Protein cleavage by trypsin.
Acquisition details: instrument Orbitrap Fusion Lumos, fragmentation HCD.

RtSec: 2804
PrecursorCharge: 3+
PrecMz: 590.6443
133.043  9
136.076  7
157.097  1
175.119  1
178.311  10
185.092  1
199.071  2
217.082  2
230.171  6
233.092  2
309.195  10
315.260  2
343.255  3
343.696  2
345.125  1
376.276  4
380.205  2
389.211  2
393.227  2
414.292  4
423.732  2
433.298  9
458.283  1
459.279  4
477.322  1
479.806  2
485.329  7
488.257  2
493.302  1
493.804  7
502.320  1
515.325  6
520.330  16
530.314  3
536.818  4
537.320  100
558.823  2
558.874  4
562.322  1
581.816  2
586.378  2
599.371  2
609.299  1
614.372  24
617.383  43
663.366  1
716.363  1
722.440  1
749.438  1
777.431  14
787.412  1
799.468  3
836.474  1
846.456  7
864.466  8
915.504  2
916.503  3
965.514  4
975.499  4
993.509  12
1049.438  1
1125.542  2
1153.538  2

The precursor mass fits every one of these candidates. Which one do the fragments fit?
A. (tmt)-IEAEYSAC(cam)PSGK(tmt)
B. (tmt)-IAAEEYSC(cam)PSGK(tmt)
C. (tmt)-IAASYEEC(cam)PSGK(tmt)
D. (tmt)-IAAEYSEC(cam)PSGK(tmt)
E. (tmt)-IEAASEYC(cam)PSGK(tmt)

Best fit: D

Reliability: 99%
Peak labels: 133.04 = Imm-C(cam), 136.08 = Imm-Y, 157.10 = internal-PS-CO, 185.09 = internal-PS, 199.07 = internal-SE-H2O, 217.08 = internal-SE, 230.17 = cleaved tag, 309.20 = y4²⁺, 315.26 = a1, 343.26 = b1, 345.13 = internal-C(cam)PS, 376.28 = y1, 380.21 = y5-H2O²⁺, 389.21 = y5²⁺, 414.29 = b2, 433.30 = y2, 485.33 = b3, 502.32 = y3-H2O, 520.33 = y3, 586.38 = a4, 599.37 = y4-H2O, 614.37 = b4, 617.38 = y4, 749.44 = a5, 777.43 = b5, 836.47 = a6, 846.46 = b6-H2O, 864.47 = b6, 965.51 = a7, 975.50 = b7-H2O, 993.51 = b7, 1125.54 = a8, 1153.54 = b8